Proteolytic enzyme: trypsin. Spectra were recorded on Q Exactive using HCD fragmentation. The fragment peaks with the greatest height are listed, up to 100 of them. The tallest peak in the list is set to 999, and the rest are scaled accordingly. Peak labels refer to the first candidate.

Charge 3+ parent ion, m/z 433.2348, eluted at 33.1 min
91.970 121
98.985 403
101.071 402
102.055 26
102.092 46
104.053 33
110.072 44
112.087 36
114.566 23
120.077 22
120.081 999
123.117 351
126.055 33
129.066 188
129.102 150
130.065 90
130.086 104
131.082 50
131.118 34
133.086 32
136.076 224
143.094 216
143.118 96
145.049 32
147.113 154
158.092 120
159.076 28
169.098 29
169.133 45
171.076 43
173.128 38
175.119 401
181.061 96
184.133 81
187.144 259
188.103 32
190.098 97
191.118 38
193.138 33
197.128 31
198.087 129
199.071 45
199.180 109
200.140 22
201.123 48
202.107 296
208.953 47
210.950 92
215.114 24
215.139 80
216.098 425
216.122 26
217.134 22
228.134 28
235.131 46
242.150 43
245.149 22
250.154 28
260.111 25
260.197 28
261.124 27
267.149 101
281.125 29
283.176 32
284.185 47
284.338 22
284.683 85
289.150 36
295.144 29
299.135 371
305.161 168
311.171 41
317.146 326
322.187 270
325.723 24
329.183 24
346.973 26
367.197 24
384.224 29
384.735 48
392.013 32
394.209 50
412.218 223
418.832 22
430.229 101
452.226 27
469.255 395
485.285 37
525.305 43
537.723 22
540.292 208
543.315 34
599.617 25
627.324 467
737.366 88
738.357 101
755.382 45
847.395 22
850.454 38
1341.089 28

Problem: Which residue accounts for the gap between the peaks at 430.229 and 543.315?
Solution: The step is 113.086; leucine or isoleucine (L/I) has residue mass 113.084 and matches it.

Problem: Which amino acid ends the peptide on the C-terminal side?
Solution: R = arginine.

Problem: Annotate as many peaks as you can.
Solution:
101.07: immonium Q
112.09: immonium R-17
120.08: immonium F
131.08: int(SA-28)
158.09: y(1)-17
159.08: int(SA)
175.12: y(1)
187.14: int(TI-28)
188.10: a(2)
197.13: int(TI-18)
198.09: b(2)-18
199.07: b(2)-17
215.14: int(TI)
216.10: b(2)
235.13: y(3)^2
242.15: int(LQ)
267.15: int(FF-28)
289.15: a(3)
295.14: int(FF)
299.14: b(3)-18
305.16: y(2)-17
311.17: int(NTI-18)
317.15: b(3)
322.19: y(2)
329.18: int(NTI)
412.22: b(4)-18
430.23: b(4)
452.23: y(3)-17
469.26: y(3)
525.31: b(5)-18
540.29: y(4)
543.32: b(5)
627.32: y(5)
737.37: y(6)-18
738.36: y(6)-17
755.38: y(6)
850.45: y(7)-18

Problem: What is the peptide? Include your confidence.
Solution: TNTILQSAFFR (almost certain)

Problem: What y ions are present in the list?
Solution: y1, y2, y3, y4, y5 and y6.

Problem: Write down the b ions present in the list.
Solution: b2, b3, b4 and b5.